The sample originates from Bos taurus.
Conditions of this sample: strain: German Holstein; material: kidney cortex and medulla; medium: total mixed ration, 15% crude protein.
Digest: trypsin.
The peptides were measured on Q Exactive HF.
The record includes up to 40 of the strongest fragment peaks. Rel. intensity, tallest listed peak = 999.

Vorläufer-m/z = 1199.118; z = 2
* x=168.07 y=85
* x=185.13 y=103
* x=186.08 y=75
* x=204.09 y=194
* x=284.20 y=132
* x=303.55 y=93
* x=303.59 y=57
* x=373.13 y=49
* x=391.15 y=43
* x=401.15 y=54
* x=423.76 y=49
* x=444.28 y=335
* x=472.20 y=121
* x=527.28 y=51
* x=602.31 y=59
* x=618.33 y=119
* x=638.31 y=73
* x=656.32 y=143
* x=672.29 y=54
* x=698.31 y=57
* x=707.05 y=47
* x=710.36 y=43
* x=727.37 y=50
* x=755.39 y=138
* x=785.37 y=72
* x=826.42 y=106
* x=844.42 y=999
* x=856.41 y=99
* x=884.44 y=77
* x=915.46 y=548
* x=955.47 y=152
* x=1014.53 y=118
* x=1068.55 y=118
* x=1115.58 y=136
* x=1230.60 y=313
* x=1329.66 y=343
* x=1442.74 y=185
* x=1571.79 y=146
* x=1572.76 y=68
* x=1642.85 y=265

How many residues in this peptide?
A total of 23 residues.

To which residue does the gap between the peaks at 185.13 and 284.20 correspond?
The separation is 99.07, consistent with valine (V) at residue mass 99.07.

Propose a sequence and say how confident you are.
AIVAGDEVAEIVDTVAPEC(+71.04)PSLK (99%)

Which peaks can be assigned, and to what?
- y7, 844.42
- y8, 915.46
- y12, 1329.66
- y4, 444.28
- y11, 1230.60
- y15, 1642.85
- y13, 1442.74
- b10, 955.47
- y14, 1571.79
- b7, 656.32
- b8, 755.39
- y10, 1115.58
- b3, 284.20
- y5, 618.33
- y9, 1014.53
- b11, 1068.55
- b9, 826.42
- b2, 185.13
- b7-H2O, 638.31
- internal-PEC(+71.04)PSL, 698.31
- b6, 527.28
- internal-AGDE, 373.13

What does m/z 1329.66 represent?
You are looking at y12 at m/z 1329.66, which corresponds to the last 12 residues (VDTVAPECPSLK), charge 1+.

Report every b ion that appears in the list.
b2, b3, b6, b7, b8, b9, b10 and b11.

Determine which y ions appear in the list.
y4, y5, y7, y8, y9, y10, y11, y12, y13, y14 and y15.

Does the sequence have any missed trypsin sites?
The peptide contains none.